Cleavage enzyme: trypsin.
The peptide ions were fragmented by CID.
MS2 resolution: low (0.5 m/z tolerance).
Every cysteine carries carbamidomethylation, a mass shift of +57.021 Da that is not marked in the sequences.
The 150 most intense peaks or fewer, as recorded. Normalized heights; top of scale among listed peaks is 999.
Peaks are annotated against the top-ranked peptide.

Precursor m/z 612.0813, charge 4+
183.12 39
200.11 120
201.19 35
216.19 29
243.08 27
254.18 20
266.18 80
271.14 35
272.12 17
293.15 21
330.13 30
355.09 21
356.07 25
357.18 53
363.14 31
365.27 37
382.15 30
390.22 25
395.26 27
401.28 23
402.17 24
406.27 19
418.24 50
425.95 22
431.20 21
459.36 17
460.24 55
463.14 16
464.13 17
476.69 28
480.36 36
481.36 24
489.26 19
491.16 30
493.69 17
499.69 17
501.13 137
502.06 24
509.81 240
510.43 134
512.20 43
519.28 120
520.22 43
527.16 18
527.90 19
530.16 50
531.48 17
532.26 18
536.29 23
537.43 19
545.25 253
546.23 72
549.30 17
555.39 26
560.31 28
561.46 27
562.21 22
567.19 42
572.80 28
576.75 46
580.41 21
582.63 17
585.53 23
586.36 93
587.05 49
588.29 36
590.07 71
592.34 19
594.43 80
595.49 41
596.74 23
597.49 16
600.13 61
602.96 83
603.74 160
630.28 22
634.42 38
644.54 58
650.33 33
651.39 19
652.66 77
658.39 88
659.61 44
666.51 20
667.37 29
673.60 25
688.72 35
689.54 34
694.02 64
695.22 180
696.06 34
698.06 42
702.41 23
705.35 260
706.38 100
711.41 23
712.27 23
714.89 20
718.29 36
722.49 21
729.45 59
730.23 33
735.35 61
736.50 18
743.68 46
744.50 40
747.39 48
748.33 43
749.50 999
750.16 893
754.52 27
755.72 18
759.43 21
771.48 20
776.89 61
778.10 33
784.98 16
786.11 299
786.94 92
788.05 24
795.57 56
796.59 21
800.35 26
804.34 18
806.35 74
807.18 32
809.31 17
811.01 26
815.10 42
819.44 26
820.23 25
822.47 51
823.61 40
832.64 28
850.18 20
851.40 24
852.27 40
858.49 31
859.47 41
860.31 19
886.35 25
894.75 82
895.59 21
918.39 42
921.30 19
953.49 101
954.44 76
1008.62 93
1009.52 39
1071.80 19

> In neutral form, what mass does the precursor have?
The calculation (m/z − 1.00728) × 4 returns 2444.296 Da.

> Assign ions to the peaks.
b2 = 200.11 | y2 = 254.18 | b3 = 363.14 | y3 = 382.15 | y13 3+ = 510.43 | y4 = 545.25 | y4 13C = 546.23 | y5 = 658.39 | y18 3+ = 695.22 | b6 = 718.29 | y6 = 729.45 | y19 3+ = 749.50 | b13-H2O 2+ = 750.16 | y7 = 858.49 | b16 2+ = 894.75

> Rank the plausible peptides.
AQYEIIAQK[Label:13C(6)]SK[Label:13C(6)]DEAEALYQTK[Label:13C(6)] [high, 99%]

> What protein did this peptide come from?
Keratin, type II cytoskeletal 1b (Krt77, Q6IFZ6), residues 343 to 363.

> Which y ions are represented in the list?
y2, y3, y4, y5, y6, y7, y13, y18 and y19.

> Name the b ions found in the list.
b2, b3, b6 and b16.